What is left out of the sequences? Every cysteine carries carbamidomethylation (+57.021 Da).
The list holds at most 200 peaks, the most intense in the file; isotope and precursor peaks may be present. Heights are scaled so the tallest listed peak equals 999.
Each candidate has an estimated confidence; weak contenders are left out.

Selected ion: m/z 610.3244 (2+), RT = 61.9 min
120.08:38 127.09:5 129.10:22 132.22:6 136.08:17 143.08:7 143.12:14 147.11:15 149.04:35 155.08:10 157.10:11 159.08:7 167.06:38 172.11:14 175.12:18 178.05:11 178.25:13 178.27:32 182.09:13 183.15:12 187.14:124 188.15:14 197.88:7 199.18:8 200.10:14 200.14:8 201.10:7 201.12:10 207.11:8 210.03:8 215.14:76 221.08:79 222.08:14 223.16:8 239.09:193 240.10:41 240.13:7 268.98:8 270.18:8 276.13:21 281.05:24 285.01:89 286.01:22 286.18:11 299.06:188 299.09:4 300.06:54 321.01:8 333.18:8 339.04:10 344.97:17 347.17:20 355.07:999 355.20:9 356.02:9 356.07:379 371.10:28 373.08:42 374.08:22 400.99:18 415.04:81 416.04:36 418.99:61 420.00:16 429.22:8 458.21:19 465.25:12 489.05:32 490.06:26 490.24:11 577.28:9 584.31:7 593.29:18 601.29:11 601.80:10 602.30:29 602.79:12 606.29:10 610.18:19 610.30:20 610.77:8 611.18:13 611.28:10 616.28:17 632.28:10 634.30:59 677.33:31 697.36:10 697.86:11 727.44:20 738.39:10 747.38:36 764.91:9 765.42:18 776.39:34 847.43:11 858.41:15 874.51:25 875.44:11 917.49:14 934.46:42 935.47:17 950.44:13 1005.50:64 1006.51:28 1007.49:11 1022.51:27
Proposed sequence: TLASAVACLEGK (probable, 90%)
PTMs: only the fixed ones | Chemical formula: C51H90N14O18S | Monoisotopic mass: 1218.6278 Da | Mass error: +5.3 ppm | Share of listed intensity explained: 13% | Bonds covered: 8 of 11 | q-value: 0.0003 | Protein's organism: Mus musculus | Precursor neutral mass: 1218.634 Da | Stretches of unproven order: T1-L2, C8-L9, E10-G11
Ions assigned:
129.10 → y1-H2O
147.11 → y1
187.14 → a2
188.15 → a2 M+1
215.14 → b2
286.18 → b3
333.18 → y3
355.20 → b4-H2O
606.29 → y5
677.33 → y6
776.39 → y7
847.43 → y8
934.46 → y9
935.47 → y9 M+1
1005.50 → y10
1006.51 → y10 M+1

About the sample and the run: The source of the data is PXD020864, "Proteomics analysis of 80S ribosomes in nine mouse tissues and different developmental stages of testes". The sample comes from Mus musculus. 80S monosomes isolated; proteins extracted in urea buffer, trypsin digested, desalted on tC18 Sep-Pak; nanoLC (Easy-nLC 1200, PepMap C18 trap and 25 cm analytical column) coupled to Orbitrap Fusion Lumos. Experimental condition: material: liver; time: adult; extract: 80S ribosome (monosome) proteins. Enzyme: trypsin. Fragment spectra were generated by HCD and measured on Orbitrap Fusion Lumos.